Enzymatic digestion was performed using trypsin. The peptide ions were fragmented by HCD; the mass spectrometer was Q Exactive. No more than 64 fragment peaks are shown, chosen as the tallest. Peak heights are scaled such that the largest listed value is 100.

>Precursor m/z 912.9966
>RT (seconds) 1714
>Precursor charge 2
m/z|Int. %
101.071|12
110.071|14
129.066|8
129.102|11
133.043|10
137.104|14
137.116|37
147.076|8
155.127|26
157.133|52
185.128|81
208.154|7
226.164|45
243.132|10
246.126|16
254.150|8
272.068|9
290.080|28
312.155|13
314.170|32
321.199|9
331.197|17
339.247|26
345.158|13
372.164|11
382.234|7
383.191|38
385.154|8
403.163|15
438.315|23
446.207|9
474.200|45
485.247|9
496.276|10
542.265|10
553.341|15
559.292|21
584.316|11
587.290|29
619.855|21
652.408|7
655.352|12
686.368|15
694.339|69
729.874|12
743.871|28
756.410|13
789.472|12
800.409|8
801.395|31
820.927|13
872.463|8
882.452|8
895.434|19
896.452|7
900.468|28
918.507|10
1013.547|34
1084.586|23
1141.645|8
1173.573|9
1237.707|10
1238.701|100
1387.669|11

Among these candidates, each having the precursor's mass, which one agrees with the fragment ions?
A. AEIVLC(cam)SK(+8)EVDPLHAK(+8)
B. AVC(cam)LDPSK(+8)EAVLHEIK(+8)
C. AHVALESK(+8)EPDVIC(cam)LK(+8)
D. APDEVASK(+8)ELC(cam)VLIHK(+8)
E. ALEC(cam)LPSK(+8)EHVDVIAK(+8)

E, that is, ALEC(cam)LPSK(+8)EHVDVIAK(+8). Number of matched b and y ions: 6 for A, 1 for B, 1 for C, 1 for D and 22 for E.

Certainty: high
Assignments:
| m/z | ion |
|---|---|
| 155.13 | y1 |
| 226.16 | y2 |
| 339.25 | y3 |
| 438.32 | y4 |
| 553.34 | y5 |
| 652.41 | y6 |
| 789.47 | y7 |
| 918.51 | y8 |
| 1141.65 | y10 |
| 1238.70 | y11 |
| 619.86 | y11^2+ |
| 756.41 | y13^2+ |
| 820.93 | y14^2+ |
| 185.13 | b2 |
| 314.17 | b3 |
| 474.20 | b4 |
| 587.29 | b5 |
| 1173.57 | b10 |
| 1387.67 | b12 |
| 694.34 | b12^2+ |
| 743.87 | b13^2+ |
| 800.41 | b14^2+ |
| 137.12 | y1-H2O |
| 208.15 | y2-H2O |
| 157.13 | a2 |
| 446.21 | a4 |
| 243.13 | int LE |
| 272.07 | int EC(cam)-H2O |
| 290.08 | int EC(cam) |
| 321.20 | int PSK(+8) |
| 385.15 | int LEC(cam)-H2O |
| 403.16 | int LEC(cam) |
| 686.37 | int PSK(+8)EHV |
| 110.07 | H immonium |
| 133.04 | C(cam) immonium |